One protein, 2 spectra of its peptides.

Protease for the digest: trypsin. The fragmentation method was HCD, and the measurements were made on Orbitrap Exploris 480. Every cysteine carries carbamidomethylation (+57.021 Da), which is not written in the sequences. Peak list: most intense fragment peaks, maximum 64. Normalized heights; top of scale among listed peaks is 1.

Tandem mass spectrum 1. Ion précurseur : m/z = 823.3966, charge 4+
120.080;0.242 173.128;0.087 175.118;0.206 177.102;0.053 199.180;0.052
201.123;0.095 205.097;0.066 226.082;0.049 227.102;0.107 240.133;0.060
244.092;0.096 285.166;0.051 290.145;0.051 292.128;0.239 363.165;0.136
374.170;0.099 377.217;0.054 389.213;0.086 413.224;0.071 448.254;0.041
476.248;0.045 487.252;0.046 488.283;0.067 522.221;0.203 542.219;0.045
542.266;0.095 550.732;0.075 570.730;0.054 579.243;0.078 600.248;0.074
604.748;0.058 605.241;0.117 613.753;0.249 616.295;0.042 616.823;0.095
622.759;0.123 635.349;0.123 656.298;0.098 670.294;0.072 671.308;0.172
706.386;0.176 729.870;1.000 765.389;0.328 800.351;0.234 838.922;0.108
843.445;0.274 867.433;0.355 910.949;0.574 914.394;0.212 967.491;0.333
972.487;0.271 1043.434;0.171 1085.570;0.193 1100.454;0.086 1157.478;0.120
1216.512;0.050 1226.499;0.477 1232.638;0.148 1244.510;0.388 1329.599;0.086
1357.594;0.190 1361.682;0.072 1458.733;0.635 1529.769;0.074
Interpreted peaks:
y(1): 175.118
y(2): 290.145
y(3): 389.213
y(4): 488.283
y(5): 635.349
y(6): 706.386
y(7): 843.445
y(8): 972.487
y(9): 1085.570
y(10): 1232.638
y(10)++: 616.823
y(11): 1361.682
y(12): 1458.733
y(12)++: 729.870
y(13): 1529.769
y(13)++: 765.389
y(14)++: 838.922
y(15)++: 867.433
y(16)++: 910.949
y(17)++: 967.491
b(2): 285.166
b(3): 413.224
b(4): 542.266
b(5): 671.308
b(6): 800.351
b(7): 914.394
b(8): 1043.434
b(8)++: 522.221
b(9): 1100.454
b(9)++: 550.732
b(10): 1157.478
b(10)++: 579.243
b(11): 1244.510
b(11)++: 622.759
b(12): 1357.594
b(9)-NH3++: 542.219
b(10)-NH3++: 570.730
b(11)-H2O: 1226.499
b(11)-H2O++: 613.753
b(12)-H2O++: 670.294
a(11): 1216.512
a(12): 1329.599
internal SI-CO: 173.128
internal GF-CO: 177.102
internal SI: 201.123
internal GF: 205.097
internal EN-H2O: 226.082
internal PE: 227.102
internal EN: 244.092
internal SGF: 292.128
internal SGFA: 363.165
internal PEF: 374.170
internal PEFL: 487.252
internal PEFLE: 616.295
Imm-F: 120.080
Proposed peptide: RQQEEENEGGSILSGFAPEFLEHAFVVDR [99%]

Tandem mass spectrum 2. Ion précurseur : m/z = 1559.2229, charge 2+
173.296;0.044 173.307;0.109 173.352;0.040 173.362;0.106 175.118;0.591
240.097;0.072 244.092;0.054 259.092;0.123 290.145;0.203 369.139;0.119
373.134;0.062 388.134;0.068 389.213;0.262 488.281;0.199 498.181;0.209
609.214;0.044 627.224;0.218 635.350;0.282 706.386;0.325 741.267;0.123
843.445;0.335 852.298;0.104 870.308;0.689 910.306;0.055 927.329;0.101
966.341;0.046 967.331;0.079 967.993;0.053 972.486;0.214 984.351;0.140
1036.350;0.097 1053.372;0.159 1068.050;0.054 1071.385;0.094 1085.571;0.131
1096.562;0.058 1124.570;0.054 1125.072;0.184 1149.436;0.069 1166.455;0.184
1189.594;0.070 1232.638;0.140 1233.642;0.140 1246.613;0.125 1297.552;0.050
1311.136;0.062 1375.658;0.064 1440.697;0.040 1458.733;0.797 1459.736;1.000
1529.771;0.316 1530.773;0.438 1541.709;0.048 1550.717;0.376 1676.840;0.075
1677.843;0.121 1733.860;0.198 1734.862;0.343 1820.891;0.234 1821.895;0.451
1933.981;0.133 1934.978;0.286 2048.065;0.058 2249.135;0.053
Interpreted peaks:
y(1): 175.118
y(2): 290.145
y(3): 389.213
y(4): 488.281
y(5): 635.350
y(6): 706.386
y(7): 843.445
y(8): 972.486
y(9): 1085.571
y(10): 1232.638
y(12): 1458.733
y(13): 1529.771
y(14): 1676.840
y(15): 1733.860
y(16): 1820.891
y(17): 1933.981
y(21)++: 1124.570
b(2): 240.097
b(3): 369.139
b(4): 498.181
b(5): 627.224
b(6): 741.267
b(7): 870.308
b(8): 927.329
b(9): 984.351
b(10): 1071.385
b(12): 1297.552
b(5)-H2O: 609.214
b(7)-H2O: 852.298
b(8)-NH3: 910.306
b(9)-H2O: 966.341
b(9)-NH3: 967.331
b(10)-H2O: 1053.372
b(11)-H2O: 1166.455
precursor-NH3++: 1550.717
internal EN: 244.092
internal EE: 259.092
internal EEN: 373.134
internal EEE: 388.134
y(10) iso1: 1233.642
y(12) iso1: 1459.736
y(13) iso1: 1530.773
y(14) iso1: 1677.843
y(15) iso1: 1734.862
y(16) iso1: 1821.895
y(17) iso1: 1934.978
Proposed peptide: [Gln->pyro-Glu]-QQEEENEGGSILSGFAPEFLEHAFVVDR [99%]

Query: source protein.
Glycinin G3 (GY3, P11828, Glycine max).

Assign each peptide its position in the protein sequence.
RQQEEENEGGSILSGFAPEFLEHAFVVDR (208-236), QQEEENEGGSILSGFAPEFLEHAFVVDR (209-236).

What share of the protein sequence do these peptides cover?
covered=29; length=481 residues; coverage=6%